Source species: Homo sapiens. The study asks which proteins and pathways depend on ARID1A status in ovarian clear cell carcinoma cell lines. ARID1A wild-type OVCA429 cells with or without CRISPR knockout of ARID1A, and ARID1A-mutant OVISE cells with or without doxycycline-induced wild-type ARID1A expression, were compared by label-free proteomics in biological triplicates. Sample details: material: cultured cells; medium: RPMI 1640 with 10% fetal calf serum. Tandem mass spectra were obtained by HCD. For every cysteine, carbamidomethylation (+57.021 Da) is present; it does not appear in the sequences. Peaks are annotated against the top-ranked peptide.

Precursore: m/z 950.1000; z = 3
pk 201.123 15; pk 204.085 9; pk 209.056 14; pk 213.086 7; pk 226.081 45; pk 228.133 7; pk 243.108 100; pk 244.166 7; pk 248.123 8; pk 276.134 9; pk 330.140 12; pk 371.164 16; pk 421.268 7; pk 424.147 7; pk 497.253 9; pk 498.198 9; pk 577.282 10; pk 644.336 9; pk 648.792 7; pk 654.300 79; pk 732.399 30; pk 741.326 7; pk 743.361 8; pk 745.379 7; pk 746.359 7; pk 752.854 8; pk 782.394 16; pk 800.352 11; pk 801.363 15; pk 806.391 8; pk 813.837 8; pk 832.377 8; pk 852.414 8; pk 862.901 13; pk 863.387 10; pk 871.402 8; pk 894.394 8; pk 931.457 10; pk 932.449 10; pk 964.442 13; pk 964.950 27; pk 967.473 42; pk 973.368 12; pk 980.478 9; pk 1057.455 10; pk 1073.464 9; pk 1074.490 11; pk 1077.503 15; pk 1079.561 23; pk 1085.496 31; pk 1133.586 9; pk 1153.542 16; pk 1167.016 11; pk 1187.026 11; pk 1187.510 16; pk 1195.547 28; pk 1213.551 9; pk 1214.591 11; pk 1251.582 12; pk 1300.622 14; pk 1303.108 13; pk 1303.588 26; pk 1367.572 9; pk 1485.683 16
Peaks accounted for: 371.164: y3; 654.300: y5; 782.394: y6; 967.473: y8; 1153.542: y9; 577.282: y9^2+; 1300.622: y10; 1485.683: y12; 743.361: y12^2+; 871.402: y14^2+; 964.442: y15^2+; 1085.496: y17^2+; 1167.016: y18^2+; 1195.547: y19^2+; 1303.108: y21^2+; 243.108: b2; 330.140: b3; 862.901: y14-NH3^2+; 1187.026: y19-NH3^2+; 226.081: b2-NH3; 498.198: b5-NH3; 276.134: QF internal; 964.950: y15^2+ M+1
Interpretation: NQSQGYNQWQQGQFWGQKPWSQH as its M+1 isotope
Posterior probability: 90%
Close rivals: n/a
Modifications: none; Share of listed intensity explained: 55%; Cleavages seen: 14 of 22; Protein match: Heterogeneous nuclear ribonucleoprotein U (HNRNPU, Q00839); Taxon: Homo sapiens